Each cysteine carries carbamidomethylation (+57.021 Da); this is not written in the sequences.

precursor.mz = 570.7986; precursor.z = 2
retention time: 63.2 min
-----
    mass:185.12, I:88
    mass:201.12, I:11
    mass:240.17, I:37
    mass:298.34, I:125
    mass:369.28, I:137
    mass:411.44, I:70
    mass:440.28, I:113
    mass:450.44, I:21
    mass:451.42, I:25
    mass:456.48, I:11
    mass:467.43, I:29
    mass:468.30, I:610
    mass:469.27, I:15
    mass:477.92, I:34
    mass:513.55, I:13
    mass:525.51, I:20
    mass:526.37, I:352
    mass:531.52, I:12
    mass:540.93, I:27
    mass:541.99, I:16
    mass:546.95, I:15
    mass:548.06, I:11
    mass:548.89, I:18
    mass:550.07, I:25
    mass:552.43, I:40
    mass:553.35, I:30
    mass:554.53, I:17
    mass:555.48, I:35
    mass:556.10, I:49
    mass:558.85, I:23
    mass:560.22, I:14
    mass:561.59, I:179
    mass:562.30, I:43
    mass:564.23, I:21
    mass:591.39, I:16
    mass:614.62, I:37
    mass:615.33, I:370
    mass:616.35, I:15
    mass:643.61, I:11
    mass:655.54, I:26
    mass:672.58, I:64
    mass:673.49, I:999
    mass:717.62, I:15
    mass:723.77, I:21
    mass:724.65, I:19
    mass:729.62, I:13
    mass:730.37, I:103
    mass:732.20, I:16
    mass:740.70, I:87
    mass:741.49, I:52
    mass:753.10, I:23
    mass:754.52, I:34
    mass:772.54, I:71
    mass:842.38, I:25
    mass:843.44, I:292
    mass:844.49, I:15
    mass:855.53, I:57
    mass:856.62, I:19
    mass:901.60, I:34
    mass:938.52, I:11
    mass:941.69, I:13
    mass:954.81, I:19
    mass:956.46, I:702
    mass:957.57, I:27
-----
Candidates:
  ALWDEDLLR(+10) (98%)
Chemical formula: C45[13C]6H79N9[15N]4O16
Calculated monoisotopic mass: 1139.5850 Da
Mass error: -2.1 ppm
Share of listed intensity explained: 54%
Backbone bonds with an ion: 5 of 8
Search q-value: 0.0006
From protein: StAR-related lipid transfer protein 8 (STARD8, Q92502)
Taxon: Homo sapiens
Precursor neutral mass: 1139.583 Da
Fragment ions: {"y7+": 956.46, "b4-H2O+": 468.30, "b5+": 615.33, "y4+": 526.37, "b7+": 843.44, "p-H2O++": 561.59, "y2+": 298.34, "b6+": 730.37, "y1+ or b2+": 185.12, "y3+": 411.44, "y7+ isotope": 957.57, "y5+": 655.54, "b4-H2O+ isotope": 469.27, "b5+ isotope": 616.35, "b7+ isotope": 844.49}

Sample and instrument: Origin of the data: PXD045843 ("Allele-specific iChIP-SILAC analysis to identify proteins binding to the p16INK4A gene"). The sample is from Homo sapiens. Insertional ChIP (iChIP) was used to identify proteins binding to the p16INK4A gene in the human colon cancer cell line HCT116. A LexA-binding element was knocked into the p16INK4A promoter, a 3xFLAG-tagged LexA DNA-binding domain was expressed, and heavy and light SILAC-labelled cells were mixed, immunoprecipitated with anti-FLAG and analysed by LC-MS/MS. The sample: strain: HCT116; material: cells; treatment: anti-FLAG immunoprecipitation (iChIP of p16INK4A locus). Proteins were proteolysed with trypsin. MS instrument: LTQ Orbitrap Velos | fragmentation: CID. MS2 resolution: low (0.5 m/z tolerance).